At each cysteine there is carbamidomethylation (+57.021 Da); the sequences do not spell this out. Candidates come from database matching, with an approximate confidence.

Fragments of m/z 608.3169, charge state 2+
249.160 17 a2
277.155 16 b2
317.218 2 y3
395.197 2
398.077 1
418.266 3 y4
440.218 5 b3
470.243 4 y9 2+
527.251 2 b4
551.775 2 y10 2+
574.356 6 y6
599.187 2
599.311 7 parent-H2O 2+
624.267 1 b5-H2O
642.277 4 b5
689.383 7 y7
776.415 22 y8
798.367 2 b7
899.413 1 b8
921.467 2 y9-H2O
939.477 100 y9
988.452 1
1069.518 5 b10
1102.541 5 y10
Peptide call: IYYSDGVTGIK 0.99
Modifications: none | Theoretical neutral mass: 1214.6183 Da | Intensity explained: 97% | Cleavages seen: 8 of 10 | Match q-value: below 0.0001 | Stretches of unproven order: G6-V7, G9-I10

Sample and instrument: Organism of origin: Staphylococcus aureus. Activity-based protein profiling was used to find active retaining glycosidases in methicillin-resistant Staphylococcus aureus as possible drug targets. Live USA300 JE2 cells were labelled with a cocktail of three biotinylated glycosidase probes or with DMSO vehicle, in three biological replicates, and the probe-bound proteins were enriched on streptavidin and identified by LC-MS/MS. Candidate enzymes were then tested by CRISPRi silencing for growth, biofilm formation and virulence. Sample details: strain: USA300 JE2; material: cells; medium: tryptic soy agar with 100 mM MgCl2; time: 24 h growth; extract: streptavidin enrichment of probe-labelled proteins. The digestion used trypsin. Instrument: LTQ Orbitrap (fragmentation by CID).